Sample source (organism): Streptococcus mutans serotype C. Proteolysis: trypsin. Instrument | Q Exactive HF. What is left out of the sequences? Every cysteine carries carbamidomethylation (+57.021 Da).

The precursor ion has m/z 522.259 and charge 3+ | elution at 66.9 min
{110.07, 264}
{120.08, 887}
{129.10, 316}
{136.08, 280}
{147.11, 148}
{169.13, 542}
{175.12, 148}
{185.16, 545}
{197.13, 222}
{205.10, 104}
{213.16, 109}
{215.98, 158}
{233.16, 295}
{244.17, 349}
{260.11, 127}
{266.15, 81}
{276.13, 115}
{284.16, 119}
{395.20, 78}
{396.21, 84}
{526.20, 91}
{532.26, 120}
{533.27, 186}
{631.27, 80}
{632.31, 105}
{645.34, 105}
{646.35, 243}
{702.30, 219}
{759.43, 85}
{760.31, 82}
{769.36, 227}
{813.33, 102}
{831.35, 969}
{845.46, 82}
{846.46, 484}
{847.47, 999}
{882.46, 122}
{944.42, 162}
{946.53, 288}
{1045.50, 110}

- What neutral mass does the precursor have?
  1563.755 Da, from (m/z − 1.00728) × 3.

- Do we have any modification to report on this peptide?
  None to report.

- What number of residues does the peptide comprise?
  It has 13 residues.

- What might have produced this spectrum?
    IFGAMYLHMQEPK [99%]

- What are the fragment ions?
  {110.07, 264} immonium H
{120.08, 887} immonium F
{129.10, 316} y1-H2O
{136.08, 280} immonium Y
{147.11, 148} y1
{169.13, 542} ?
{175.12, 148} ?
{185.16, 545} ?
{197.13, 222} ?
{205.10, 104} ?
{213.16, 109} ?
{215.98, 158} ?
{233.16, 295} a2
{244.17, 349} y2
{260.11, 127} int GAM
{266.15, 81} ?
{276.13, 115} int FGA
{284.16, 119} ?
{395.20, 78} ?
{396.21, 84} ?
{526.20, 91} int HMQE
{532.26, 120} ?
{533.27, 186} ?
{631.27, 80} ?
{632.31, 105} y5
{645.34, 105} ?
{646.35, 243} ?
{702.30, 219} ?
{759.43, 85} ?
{760.31, 82} ?
{769.36, 227} y6
{813.33, 102} ?
{831.35, 969} ?
{845.46, 82} ?
{846.46, 484} ?
{847.47, 999} ?
{882.46, 122} y7
{944.42, 162} ?
{946.53, 288} ?
{1045.50, 110} y8